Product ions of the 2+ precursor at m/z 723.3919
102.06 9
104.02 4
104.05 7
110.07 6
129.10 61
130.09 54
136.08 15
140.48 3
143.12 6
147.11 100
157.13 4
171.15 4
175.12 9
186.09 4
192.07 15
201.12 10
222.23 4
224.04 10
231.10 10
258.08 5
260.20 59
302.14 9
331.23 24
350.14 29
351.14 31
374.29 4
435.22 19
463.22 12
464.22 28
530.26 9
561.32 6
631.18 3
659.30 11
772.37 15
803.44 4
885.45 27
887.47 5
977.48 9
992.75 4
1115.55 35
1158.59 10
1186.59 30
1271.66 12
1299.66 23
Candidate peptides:
  MNRQELITEALK | very high, 99%
Modified residues: none
Precursor error: -1.1 ppm
Explained intensity: 66%
Bond coverage: 7 of 11
Peaks accounted for: y1 at 147.11, y2 at 260.20, y3 at 331.23, y5 at 561.32, b4 at 530.26, b5 at 659.30, b6 at 772.37, b7 at 885.45, b9 at 1115.55, b10 at 1186.59, b11 at 1299.66, y1-H2O at 129.10, y1-NH3 at 130.09, a10 at 1158.59, int. TE at 231.10, int. TEA at 302.14, E immonium at 102.06, M immonium at 104.05

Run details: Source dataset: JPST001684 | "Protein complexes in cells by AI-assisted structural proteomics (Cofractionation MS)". The analysed material came from Bacillus subtilis subsp. subtilis str. 168. Conditions of this sample: strain: 168. Protease used: trypsin. Instrument = Q Exactive.